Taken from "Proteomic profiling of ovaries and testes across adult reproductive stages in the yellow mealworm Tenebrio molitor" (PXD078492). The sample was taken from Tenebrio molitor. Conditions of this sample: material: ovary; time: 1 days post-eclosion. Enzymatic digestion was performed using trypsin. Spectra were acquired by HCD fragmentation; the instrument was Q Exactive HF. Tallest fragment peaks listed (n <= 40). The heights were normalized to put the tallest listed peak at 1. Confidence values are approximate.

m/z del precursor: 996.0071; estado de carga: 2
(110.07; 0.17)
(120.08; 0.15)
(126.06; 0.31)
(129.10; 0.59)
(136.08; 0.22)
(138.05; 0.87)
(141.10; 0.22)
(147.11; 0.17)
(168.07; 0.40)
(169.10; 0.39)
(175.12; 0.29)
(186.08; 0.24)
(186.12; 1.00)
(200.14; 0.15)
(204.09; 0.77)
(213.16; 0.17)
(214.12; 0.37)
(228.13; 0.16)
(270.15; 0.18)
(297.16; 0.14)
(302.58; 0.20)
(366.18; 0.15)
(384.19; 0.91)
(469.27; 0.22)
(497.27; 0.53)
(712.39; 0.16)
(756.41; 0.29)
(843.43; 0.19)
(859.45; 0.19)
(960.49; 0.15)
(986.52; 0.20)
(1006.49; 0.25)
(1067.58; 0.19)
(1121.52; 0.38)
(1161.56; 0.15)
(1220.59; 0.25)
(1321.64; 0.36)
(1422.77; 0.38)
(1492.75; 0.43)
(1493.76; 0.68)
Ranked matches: {"LVDTQLTVDYSPNLEQR": "secure"}
Calculated monoisotopic mass: 1990.0007 Da
Precursor error: -0.5 ppm
Matched intensity: 16%
Protein match: Apolipophorin (GEV33_002527, A0A8J6HTA6)
Position in protein: 2743-2759
Precursor neutral mass: 1990.000 Da
Order not fixed by the main ion series: L1-V2, D3-L6, S11-Q16
Peaks accounted for:
(110.07; 0.17) unknown
(120.08; 0.15) unknown
(126.06; 0.31) unknown
(129.10; 0.59) unknown
(136.08; 0.22) immonium Y
(138.05; 0.87) unknown
(141.10; 0.22) unknown
(147.11; 0.17) unknown
(168.07; 0.40) unknown
(169.10; 0.39) unknown
(175.12; 0.29) y_1
(186.08; 0.24) unknown
(186.12; 1.00) unknown
(200.14; 0.15) unknown
(204.09; 0.77) unknown
(213.16; 0.17) b_2
(214.12; 0.37) unknown
(228.13; 0.16) unknown
(270.15; 0.18) unknown
(297.16; 0.14) unknown
(302.58; 0.20) unknown
(366.18; 0.15) unknown
(384.19; 0.91) unknown
(469.27; 0.22) unknown
(497.27; 0.53) unknown
(712.39; 0.16) unknown
(756.41; 0.29) unknown
(843.43; 0.19) y_7
(859.45; 0.19) unknown
(960.49; 0.15) unknown
(986.52; 0.20) unknown
(1006.49; 0.25) y_8
(1067.58; 0.19) unknown
(1121.52; 0.38) y_9
(1161.56; 0.15) unknown
(1220.59; 0.25) y_10
(1321.64; 0.36) y_11
(1422.77; 0.38) unknown
(1492.75; 0.43) unknown
(1493.76; 0.68) unknown